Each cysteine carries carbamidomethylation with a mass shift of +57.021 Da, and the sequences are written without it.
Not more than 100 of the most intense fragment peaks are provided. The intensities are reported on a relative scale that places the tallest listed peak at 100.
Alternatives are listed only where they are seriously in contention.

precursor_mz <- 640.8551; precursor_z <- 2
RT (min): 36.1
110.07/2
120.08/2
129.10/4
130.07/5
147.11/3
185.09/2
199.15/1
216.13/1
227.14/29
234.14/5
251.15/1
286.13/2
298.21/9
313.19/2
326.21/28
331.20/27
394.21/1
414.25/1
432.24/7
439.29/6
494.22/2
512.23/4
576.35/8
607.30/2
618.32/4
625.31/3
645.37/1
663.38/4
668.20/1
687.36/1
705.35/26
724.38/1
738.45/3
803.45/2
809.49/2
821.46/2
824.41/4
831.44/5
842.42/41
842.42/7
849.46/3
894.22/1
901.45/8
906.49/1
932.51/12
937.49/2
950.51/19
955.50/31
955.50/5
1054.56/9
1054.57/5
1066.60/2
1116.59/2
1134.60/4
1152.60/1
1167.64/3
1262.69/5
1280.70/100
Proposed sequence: (ac)-ALVLHSWTPSK, probability 99%
PTMs: acetylation on the N-terminus; Elemental formula: C60H93N15O16; Calculated mass: 1279.6925 Da; Mass error: +2.5 ppm; Share of listed intensity explained: 85%; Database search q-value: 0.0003; Protein match: Elongation factor 1-gamma-like (E5676_scaffold18G001010, A0A5D3BRK6); Location: 2-12; Species: Cucumis melo; Measured neutral mass: 1279.696 Da
Ion assignments:
1280.70 → p
842.42 → y7
955.50 → y8
227.14 → b2
326.21 → b3
331.20 → y3
705.35 → y6
950.51 → b8
932.51 → b8-H2O
298.21 → a3
576.35 → b5
432.24 → y4
439.29 → b4
1054.57 → y9
831.44 → b7-H2O
234.14 → y2
618.32 → y5
663.38 → b6
824.41 → y7-H2O
129.10 → y1-H2O
1134.60 → b10
512.23 → internal HSWT
147.11 → y1
1167.64 → y10
849.46 → b7
110.07 → imm(H)
1116.59 → b10-H2O
937.49 → y8-H2O
313.19 → y3-H2O
185.09 → internal PS
251.15 → internal LH
645.37 → b6-H2O
216.13 → y2-H2O
199.15 → a2

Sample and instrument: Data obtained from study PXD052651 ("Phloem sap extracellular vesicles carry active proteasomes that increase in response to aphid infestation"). The sample originates from Cucumis melo var. momordica. Recorded for this sample: material: phloem sap extracellular vesicles. Peptides were generated by digestion with trypsin. The data come from TripleTOF 5600.